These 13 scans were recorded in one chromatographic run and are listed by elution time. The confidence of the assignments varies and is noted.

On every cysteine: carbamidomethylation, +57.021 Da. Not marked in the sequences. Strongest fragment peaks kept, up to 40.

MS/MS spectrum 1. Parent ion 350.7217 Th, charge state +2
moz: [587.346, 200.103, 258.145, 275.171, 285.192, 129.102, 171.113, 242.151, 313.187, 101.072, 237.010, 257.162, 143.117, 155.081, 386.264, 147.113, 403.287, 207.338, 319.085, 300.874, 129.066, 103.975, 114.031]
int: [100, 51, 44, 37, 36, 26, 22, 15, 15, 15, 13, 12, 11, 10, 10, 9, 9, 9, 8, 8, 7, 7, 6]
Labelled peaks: y1 +K (147.113), y2 +Q (275.171), y6 (587.346), b2 +IG (171.113), b3 +A (242.151), b4 +A (313.187), y1-H2O (129.102), y2-H2O (257.162), y2-NH3 (258.145), a2 (143.117), a4 (285.192), internal GA (129.066), internal GAA (200.103), immonium Q (101.072)
Candidate sequences:
* IGAAIQK - 95%
Modified residues: none
Calculated mass: 699.4279 Da
Matched intensity: 84%
Cleavages seen: 6 of 6

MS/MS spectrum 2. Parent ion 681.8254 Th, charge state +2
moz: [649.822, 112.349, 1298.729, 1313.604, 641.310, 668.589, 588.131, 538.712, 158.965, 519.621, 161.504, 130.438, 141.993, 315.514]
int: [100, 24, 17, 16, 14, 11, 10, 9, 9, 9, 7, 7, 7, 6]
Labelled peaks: none made
Candidate sequences: unidentified

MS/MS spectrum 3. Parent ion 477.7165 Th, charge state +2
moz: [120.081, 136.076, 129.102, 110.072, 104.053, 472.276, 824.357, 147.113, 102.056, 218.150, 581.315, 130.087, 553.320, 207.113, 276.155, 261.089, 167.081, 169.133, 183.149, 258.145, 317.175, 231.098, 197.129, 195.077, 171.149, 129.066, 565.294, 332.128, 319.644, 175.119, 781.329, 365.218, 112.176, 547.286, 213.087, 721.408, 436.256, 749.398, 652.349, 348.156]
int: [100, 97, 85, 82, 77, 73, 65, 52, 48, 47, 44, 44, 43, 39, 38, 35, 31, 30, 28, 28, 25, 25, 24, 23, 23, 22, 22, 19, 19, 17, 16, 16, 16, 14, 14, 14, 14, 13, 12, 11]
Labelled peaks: y1 +K (147.113), y2 +A (218.150), y3 +F (365.218), y4 +A (436.256), y5 +E (565.294), y1-H2O (129.102), y1-NH3 (130.087), y5-H2O (547.286), a1 (102.056), a2 (231.098), internal MEA (332.128), internal EAF (348.156), immonium M (104.053), immonium F (120.081)
Candidate sequences:
* EEMEAFAK - 90%
Modified residues: none
Calculated mass: 953.4164 Da
Matched intensity: 40%
Cleavages seen: 5 of 7

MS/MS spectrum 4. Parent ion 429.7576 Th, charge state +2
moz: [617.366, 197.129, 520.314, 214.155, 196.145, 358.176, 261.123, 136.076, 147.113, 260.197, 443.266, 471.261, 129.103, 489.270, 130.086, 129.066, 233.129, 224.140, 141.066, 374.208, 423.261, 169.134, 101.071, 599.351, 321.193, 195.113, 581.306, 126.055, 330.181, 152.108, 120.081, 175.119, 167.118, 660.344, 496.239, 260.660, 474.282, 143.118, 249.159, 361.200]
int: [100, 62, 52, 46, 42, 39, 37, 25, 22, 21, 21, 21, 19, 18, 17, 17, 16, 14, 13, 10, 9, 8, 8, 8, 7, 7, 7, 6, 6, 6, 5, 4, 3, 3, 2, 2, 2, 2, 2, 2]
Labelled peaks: y1 +K (147.113), y2 +I (260.197), y3 +Y (423.261), y4 +P (520.314), y4++ (260.660), y5 +P (617.366), y1-H2O (129.103), y1-NH3 (130.086), b2-H2O (224.140), b3-H2O (321.193), b5-H2O (581.306), a1 (101.071), a2 (214.155), internal PP-CO (167.118), internal PP (195.113), internal PY-CO (233.129), internal PY (261.123), internal PPY (358.176), internal PYI (374.208), internal LPPY (471.261), immonium Y (136.076)
Candidate sequences:
* QLPPYIK - 95%
Modified residues: none
Calculated mass: 857.5011 Da
Matched intensity: 68%
Cleavages seen: 5 of 6

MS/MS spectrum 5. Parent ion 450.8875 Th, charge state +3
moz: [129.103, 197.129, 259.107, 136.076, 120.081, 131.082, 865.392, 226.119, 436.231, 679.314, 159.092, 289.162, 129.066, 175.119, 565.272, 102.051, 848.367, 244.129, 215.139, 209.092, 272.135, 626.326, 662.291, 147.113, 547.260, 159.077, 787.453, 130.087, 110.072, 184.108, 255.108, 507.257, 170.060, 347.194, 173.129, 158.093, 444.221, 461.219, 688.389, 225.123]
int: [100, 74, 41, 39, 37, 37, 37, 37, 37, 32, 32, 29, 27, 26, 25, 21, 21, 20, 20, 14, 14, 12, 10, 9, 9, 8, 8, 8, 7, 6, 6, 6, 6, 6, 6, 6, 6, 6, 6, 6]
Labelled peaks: y1 +R (175.119), y2 +N (289.162), y3 +F (436.231), y4 +E (565.272), y5 +N (679.314), y6 +W (865.392), y1-NH3 (158.093), y2-NH3 (272.135), y4-H2O (547.260), y5-NH3 (662.291), y6-NH3 (848.367), b2-H2O (225.123), a2 (215.139), immonium F (120.081), immonium W (159.092)
Candidate sequences:
* EIDKWNEFNR - 80%
* DIEKWNEFNR - 10%

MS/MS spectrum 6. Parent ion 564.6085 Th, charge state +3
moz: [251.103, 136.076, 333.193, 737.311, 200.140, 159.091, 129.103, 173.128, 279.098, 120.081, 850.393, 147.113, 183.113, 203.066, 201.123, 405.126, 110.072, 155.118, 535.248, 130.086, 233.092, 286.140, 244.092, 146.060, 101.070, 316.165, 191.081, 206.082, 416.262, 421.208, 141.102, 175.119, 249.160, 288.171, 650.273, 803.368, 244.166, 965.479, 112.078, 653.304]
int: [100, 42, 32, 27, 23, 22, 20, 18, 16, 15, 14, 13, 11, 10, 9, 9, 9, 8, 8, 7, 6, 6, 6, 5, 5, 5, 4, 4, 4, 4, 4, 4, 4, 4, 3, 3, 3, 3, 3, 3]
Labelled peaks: none made
Candidate sequences: unidentified

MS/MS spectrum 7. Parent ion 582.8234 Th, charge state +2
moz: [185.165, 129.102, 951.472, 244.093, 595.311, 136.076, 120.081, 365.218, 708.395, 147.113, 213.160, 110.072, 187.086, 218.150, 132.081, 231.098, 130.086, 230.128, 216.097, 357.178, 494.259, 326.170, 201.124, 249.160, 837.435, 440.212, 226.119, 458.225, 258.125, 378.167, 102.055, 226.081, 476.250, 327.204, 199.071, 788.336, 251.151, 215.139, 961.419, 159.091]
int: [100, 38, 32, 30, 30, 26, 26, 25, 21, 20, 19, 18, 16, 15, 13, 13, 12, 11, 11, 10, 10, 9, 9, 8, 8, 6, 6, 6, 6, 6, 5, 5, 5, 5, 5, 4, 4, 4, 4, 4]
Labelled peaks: none made
Candidate sequences: no reliable match

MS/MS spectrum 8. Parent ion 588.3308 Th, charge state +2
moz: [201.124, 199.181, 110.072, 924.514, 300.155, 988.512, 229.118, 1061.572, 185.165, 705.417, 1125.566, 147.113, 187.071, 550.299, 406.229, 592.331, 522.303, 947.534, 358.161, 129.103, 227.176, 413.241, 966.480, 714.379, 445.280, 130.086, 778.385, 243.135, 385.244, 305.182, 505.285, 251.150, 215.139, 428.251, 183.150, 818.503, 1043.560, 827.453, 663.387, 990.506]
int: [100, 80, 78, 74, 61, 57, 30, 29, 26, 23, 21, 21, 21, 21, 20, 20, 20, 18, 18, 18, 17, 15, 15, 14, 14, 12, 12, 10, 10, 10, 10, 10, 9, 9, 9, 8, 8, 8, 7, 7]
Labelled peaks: y1 +K (147.113), y9 (947.534), b2 +VE (229.118), b8 (827.453), y1-H2O (129.103), y1-NH3 (130.086), a2 (201.124)
Candidate sequences:
* VEGTEVVLTTK - 70%
Further peaks fit a co-eluting peptide: ILGELIHPIAM(+15.99)DQGLK, charge 3, m/z 588.66; its peaks: b2 (227.176), b4 (413.241), y4 (445.280), y9 (988.512), y10 (1125.566)

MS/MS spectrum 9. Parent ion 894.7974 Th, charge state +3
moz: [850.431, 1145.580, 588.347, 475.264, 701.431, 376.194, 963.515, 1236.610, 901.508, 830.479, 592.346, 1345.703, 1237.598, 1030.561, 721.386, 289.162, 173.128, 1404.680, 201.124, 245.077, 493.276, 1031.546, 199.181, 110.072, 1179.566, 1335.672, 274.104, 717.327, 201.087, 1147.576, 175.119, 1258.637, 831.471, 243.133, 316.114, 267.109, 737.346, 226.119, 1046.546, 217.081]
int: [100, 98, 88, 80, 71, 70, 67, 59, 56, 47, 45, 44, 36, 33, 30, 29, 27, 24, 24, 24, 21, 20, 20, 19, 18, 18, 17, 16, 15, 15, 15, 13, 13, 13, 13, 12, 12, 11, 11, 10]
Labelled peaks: none made
Candidate sequences: unknown
Seems to contain ions of: IIEHVEEITDGVSLDEAEIIVSGGR, charge 3, m/z 894.13; its peaks: y1 (175.119), y3 (289.162), y4 (376.194), y5 (475.264), b4 (493.276), y6 (588.347), b5 (592.346), y7 (701.431), b6 (721.386), y8 (830.479), b7 (850.431), y9 (901.508), b8 (963.515), y11 (1145.580), b11 (1236.610), b12 (1335.672), y13 (1345.703)

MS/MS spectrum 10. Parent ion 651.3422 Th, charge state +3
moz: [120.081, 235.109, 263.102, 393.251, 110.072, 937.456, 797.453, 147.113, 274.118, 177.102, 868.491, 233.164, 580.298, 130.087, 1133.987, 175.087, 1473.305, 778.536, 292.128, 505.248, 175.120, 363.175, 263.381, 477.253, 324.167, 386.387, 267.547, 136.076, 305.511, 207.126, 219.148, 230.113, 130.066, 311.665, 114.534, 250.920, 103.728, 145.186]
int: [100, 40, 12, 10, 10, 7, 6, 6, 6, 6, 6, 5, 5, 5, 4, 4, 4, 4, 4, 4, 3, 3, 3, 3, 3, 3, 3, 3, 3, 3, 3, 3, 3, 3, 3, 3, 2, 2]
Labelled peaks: y1 +K (147.113), y3 +FV (393.251), y7 (797.453), y8 +A (868.491), b2 +DF (263.102), b9 (937.456), y1-NH3 (130.087), a2 (235.109), internal GSF-H2O (274.118), internal GSF (292.128), internal PHQ (363.175), internal PHQAA (505.248), immonium H (110.072), immonium F (120.081)
Candidate sequences:
* DFLPHQAAGFAGSFLFVK - 90%
Modified residues: none
Calculated mass: 1950.9992 Da
Matched intensity: 73%
Cleavages seen: 6 of 17

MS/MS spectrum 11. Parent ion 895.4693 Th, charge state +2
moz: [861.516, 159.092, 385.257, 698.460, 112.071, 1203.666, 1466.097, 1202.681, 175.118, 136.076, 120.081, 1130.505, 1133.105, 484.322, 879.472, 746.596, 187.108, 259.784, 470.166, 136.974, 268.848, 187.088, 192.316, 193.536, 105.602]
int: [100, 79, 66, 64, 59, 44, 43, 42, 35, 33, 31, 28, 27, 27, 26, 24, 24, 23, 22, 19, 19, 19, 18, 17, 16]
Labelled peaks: none made
Candidate sequences: no confident match

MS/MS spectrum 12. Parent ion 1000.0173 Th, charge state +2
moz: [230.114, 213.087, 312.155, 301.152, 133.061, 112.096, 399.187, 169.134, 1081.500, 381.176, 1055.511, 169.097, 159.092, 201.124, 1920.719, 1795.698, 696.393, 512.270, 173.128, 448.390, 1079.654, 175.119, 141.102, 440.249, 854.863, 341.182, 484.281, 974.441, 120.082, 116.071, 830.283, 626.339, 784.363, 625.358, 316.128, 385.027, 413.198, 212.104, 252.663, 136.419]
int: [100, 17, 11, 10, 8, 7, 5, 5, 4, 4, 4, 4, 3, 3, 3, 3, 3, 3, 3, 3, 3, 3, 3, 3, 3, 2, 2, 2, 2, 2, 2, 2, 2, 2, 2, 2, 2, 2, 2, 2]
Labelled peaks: none made
Candidate sequences: none found

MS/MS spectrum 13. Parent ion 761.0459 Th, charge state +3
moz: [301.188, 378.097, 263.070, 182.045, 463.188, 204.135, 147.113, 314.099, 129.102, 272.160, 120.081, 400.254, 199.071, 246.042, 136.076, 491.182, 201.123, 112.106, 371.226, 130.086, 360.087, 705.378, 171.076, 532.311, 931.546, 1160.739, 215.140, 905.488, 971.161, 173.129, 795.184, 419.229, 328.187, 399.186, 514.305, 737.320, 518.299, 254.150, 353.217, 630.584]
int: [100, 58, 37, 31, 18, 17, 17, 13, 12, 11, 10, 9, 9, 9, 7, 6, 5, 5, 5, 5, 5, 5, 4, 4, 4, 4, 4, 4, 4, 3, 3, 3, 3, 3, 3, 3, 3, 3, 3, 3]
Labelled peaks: none made
Candidate sequences: no reliable match
Seems to contain ions of: DM(+15.99)DIVFLSALVPGK, charge 2, m/z 760.91; its peaks: y1 (147.113), y2 (204.135), b2 (263.070), y3 (301.188), b3 (378.097), y4 (400.254), b4 (491.182), b6 (737.320)

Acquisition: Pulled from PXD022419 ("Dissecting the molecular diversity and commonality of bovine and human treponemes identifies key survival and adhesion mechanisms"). The sample: organism: Treponema pedis; material: cell pellet. Protease for the digest: trypsin. For these measurements the instrument was Q Exactive.